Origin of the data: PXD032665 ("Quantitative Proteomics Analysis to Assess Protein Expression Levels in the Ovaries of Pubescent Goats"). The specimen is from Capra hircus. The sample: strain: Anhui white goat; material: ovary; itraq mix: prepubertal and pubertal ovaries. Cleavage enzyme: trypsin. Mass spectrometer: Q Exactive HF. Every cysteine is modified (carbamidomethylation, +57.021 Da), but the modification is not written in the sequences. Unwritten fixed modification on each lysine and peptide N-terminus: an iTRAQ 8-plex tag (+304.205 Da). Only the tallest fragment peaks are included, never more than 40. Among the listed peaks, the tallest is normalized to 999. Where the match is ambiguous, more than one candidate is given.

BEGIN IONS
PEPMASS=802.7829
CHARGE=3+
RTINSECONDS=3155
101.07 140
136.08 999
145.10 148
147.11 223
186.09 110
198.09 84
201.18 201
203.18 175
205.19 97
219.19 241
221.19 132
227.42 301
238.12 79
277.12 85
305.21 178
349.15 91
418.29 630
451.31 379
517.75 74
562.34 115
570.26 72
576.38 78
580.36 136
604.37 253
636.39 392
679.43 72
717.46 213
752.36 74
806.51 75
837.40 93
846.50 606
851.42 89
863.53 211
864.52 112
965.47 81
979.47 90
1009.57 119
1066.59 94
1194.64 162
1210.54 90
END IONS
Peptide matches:
  IWLEYGQYSVGGIGQK 99%
Modified residues: only the fixed ones
Elemental formula: C98[13C]14H172N26[15N]2O30
Calculated mass: 2405.3205 Da
Precursor error: +2.7 ppm
Intensity explained: 61%
Bonds covered: 11 of 15
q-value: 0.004
Measured neutral mass: 2405.327 Da
Assignments:
  451.31 y1
  636.39 y3
  806.51 y5
  863.53 y6
  418.29 b1
  604.37 b2
  717.46 b3
  846.50 b4
  1009.57 b5
  1066.59 b6
  1194.64 b7
  562.34 y2-NH3
  576.38 a2
  186.09 int(GQ)
  349.15 int(YGQ)
  101.07 Q immonium
  136.08 Y immonium